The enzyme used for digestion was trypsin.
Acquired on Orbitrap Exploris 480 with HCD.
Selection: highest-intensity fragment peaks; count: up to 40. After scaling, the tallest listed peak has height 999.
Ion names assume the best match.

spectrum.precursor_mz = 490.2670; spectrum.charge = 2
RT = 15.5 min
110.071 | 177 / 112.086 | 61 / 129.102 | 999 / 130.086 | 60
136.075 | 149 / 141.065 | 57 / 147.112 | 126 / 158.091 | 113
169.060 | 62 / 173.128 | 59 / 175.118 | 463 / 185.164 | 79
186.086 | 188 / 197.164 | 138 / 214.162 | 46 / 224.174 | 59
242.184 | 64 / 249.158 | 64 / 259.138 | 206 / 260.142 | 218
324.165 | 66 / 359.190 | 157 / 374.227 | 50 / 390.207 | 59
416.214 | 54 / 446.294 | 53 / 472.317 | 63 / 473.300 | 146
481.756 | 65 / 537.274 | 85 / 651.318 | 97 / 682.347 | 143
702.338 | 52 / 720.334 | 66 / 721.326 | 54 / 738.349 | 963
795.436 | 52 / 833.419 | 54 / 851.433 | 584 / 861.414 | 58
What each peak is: 738.349 y6, 851.433 y7, 175.118 y1, 158.091 y1-17, 651.318 y5, 537.274 y4, 720.334 y6-18, 481.756 precursor-17^2+, 242.184 b2, 112.086 Imm-R-17, 390.207 y3, 224.174 b2-18, 833.419 y7-18, 721.326 y6-17
Peptide: KLSNFSQR
ID confidence: 0.99
Close rivals: none close
Modifications: none; Theoretical neutral mass: 978.5247 Da; Mass error: -5.3 ppm; Cleavages seen: 6 of 7; Neutral mass: 978.519 Da; Order not fixed by the main ion series: S6-Q7